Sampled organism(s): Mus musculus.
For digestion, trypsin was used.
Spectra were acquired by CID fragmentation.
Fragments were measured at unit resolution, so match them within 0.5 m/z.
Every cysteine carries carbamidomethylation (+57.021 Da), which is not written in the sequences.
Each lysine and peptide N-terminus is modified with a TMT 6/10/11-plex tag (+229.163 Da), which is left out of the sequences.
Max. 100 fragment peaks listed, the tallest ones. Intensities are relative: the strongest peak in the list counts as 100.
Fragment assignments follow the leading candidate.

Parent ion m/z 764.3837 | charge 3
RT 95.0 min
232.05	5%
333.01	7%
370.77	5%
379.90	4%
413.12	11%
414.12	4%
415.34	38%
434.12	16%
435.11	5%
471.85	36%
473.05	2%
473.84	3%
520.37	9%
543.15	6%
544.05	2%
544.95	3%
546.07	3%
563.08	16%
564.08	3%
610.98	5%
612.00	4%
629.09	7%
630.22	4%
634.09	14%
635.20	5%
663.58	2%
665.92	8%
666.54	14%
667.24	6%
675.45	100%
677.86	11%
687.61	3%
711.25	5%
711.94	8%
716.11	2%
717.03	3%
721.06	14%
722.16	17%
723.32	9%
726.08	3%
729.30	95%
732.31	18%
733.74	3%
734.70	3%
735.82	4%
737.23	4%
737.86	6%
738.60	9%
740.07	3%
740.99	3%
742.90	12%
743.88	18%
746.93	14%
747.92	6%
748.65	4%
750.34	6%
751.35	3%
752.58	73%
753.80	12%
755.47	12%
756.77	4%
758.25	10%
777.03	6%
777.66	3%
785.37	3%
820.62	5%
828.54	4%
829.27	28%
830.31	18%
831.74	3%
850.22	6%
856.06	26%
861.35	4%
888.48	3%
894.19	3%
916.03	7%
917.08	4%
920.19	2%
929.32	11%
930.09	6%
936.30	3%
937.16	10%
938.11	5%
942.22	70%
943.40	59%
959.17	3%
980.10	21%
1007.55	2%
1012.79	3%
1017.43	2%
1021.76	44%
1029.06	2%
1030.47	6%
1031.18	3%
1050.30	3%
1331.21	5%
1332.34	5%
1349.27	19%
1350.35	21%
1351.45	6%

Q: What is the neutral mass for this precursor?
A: It comes to 2290.129 Da, via (m/z − 1.00728) × 3.

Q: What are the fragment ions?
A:
232.05,y2 +GR
333.01,y3 +T
434.12,y4 +T
563.08,y5 +E
634.09,y6 +A
721.06,y7 +S
850.22,y8 +E
937.16,y9 +S
1349.27,y12 +PWE
675.45,y12^2
732.31,y13^2 +L
543.15,b3 +ELA
415.34,b6^2 +SQA
942.22,b7 +L
520.37,b8^2 +P
677.86,b10^2 +WE
929.32,b15^2
980.10,b16^2 +T
471.85,b2 or b7^2
666.54,y12-NH3^2 or y12-H2O^2
829.27,b6 or b13^2
435.11,y4 iso1
544.05,b3 iso1
564.08,y5 iso1
635.20,y6 iso1
938.11,y9 iso1

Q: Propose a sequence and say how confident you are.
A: ELASQALPWESESAETTGR
Estimated probability: 0.99

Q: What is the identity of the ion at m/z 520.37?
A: m/z 520.37, ion b8^2, the first 8 residues (ELASQALP), charge 2+.

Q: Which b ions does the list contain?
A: b3, b6, b7, b8, b10, b15 and b16.